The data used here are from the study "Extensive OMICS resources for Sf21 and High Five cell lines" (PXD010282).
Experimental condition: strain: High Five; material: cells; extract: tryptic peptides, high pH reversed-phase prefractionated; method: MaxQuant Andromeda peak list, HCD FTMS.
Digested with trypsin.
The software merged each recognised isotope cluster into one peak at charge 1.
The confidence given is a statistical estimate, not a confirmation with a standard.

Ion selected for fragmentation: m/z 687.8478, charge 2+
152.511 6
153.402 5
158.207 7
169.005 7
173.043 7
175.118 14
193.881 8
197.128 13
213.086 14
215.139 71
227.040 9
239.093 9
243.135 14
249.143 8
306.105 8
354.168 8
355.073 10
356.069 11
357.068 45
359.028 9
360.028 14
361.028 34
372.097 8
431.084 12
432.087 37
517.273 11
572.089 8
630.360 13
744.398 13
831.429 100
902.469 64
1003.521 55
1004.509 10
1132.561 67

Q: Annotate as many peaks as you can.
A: y1 +R (175.118) | y4 +ENV (517.273) | y5 +L (630.360) | y6 +N (744.398) | y7 +S (831.429) | y8 +A (902.469) | y9 +T (1003.521) | y10 +E (1132.561) | b2 +EI (243.135) | b3-H2O (354.168) | a2 (215.139)

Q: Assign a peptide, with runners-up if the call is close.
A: EIETASNLENVR - very high, 99%

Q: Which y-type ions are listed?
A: y1, y4, y5, y6, y7, y8, y9 and y10.

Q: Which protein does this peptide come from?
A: oligopeptidase A (LOC113498031, A0A7E5VZF6, Trichoplusia ni), residues 287 to 298.